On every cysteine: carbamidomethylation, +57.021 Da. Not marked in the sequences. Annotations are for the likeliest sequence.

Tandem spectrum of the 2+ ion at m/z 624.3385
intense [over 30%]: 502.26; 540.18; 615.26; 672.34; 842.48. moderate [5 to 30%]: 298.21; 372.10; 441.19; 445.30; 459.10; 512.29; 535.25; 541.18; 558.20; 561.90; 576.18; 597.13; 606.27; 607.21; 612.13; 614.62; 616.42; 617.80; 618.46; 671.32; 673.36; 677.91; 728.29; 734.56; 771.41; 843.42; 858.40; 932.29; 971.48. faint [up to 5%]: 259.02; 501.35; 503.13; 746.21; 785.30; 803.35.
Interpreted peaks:
  259.02 b2-H2O
  298.21 y2
  372.10 b3-H2O
  445.30 y3
  459.10 b4-H2O
  502.26 y4
  503.13 y4 13C
  558.20 b5-H2O
  576.18 b5
  672.34 y6
  673.36 y6 13C
  728.29 b7-H2O
  746.21 b7
  771.41 y7
  785.30 b8-H2O
  803.35 b8
  858.40 y8
  971.48 y9
Putative IDs:
1. EM(+15.99)LSVGLGFLR(+10.01) | 0.99
Mods: oxidation on M2 and a heavy SILAC label on R11; Precursor error: +0.4 ppm; Bond coverage: 7 of 10; Protein: Protein LYRIC (MTDH, Q86UE4); Residues whose order the peaks leave open: E1-M2, G6-L7, L10-R11

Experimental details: In terms of species, the sample is from Homo sapiens. The sample: strain: HEK293; material: cells; genotype: stable BZW2 expression; extract: anti-FLAG immunoprecipitation. Digestion protease: trypsin. Fragmentation by CID; spectra measured on Orbitrap Fusion. Expect fragment mass errors of up to 0.5 m/z.